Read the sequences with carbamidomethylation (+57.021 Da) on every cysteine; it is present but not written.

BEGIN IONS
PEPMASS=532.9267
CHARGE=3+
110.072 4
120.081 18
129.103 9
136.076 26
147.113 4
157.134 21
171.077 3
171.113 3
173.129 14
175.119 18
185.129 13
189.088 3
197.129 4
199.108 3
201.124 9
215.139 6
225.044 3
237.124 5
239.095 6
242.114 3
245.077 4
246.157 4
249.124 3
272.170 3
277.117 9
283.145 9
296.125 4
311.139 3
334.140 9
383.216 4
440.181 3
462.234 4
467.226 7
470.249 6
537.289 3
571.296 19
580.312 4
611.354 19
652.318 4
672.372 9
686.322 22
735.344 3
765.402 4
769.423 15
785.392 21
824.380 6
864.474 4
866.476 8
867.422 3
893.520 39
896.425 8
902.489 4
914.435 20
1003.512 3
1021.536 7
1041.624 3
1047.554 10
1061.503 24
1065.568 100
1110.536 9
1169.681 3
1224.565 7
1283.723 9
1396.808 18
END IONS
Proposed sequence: LASTYFEVDTSHAR
Conf.: 99%
Modified residues: none
Formula: C70H105N19O24
Intensity explained: 36%
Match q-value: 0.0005
Protein's organism: Sordaria macrospora
Stretches of unproven order: L1-A2, S3-T4
Assigned peaks:
y1: 175.12
y2: 246.16
y3: 383.22
y4: 470.25
y5: 571.30
y6: 686.32
y7: 785.39
y8: 914.44
y9: 1061.50
y10: 1224.57
b2: 185.13
y8-H2O: 896.43
a2: 157.13
int YFE: 440.18
imm H: 110.07
imm F: 120.08
imm Y: 136.08

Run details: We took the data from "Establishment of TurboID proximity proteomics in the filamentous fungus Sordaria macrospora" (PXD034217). The sample derives from Sordaria macrospora. Conditions of this sample: material: mycelium; medium: Sordaria Westergaard's medium with 50 nM biotin and 40 mg/L arginine; time: 4 days growth; treatment: biotin boost 10 µM, 30 min; extract: biotin affinity purification (Strep-Tactin). Enzyme: trypsin. Spectra were acquired on Q Exactive HF. Processing: isotope clusters collapsed and converted to charge 1; other peaks left as measured.